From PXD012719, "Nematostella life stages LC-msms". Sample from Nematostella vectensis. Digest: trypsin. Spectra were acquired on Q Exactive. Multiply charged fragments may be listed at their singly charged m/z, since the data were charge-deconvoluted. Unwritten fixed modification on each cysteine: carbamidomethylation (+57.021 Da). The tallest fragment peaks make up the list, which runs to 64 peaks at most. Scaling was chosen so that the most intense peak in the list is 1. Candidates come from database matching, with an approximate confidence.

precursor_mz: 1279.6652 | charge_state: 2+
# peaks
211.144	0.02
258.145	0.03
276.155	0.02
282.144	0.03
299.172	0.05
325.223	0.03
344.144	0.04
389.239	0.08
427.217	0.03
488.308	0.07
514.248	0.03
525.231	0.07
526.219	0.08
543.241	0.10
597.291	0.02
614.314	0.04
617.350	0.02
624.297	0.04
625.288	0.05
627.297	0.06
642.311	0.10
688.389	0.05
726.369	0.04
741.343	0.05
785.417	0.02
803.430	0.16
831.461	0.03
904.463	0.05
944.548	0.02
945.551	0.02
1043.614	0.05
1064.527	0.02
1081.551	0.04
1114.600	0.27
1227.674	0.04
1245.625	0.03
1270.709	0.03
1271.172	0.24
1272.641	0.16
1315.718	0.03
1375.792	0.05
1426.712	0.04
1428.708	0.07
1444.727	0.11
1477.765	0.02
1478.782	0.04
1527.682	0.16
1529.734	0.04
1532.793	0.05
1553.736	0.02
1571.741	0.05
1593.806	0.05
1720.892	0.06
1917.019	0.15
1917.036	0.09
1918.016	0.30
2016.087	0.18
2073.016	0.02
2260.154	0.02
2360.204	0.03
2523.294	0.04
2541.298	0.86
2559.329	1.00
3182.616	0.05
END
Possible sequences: {"QAVEDVPVKDYSLPLSEAEVLEK": "99%"}
Modified residues: none
Calculated monoisotopic mass: 2557.3163 Da
Precursor error: -0.2 ppm
Matched intensity: 39%
Cleavages seen: 13 of 22
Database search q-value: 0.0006
From protein: 3-methyl-2-oxobutanoate dehydrogenase (2-methylpropanoyl-transferring) (NEMVEDRAFT_v1g222088, A7T476)
Residues: 176-198
Precursor neutral mass: 2557.316 Da
Residues the ladder does not order: Q1-V3, E4-D5, P7-V8, K9-D10, Y11-S12, P14-L15, S16-E17, E22-K23
Annotated peaks: {"y2+": 276.16, "y3+": 389.24, "y4+": 488.31, "y5+": 617.35, "y6+": 688.39, "y8+": 904.46, "y10+": 1114.60, "y11+": 1227.67, "y13+": 1477.77, "y15+": 1720.89, "y17+": 1917.02, "y18+": 2016.09, "y20+": 2260.15, "b3+": 299.17, "b5+": 543.24, "b6+": 642.31, "b10+": 1081.55, "b13+": 1444.73, "y2-H2O+": 258.15, "b3-NH3+": 282.14, "b5-H2O+": 525.23, "b5-NH3+": 526.22, "b6-H2O+": 624.30, "b6-NH3+": 625.29, "b10-NH3+": 1064.53, "b13-H2O+": 1426.71, "a6+": 614.31, "PVK internal": 325.22, "VED internal": 344.14, "PLSE internal": 427.22, "PLSEAE internal": 627.30, "y17+ iso1": 1918.02}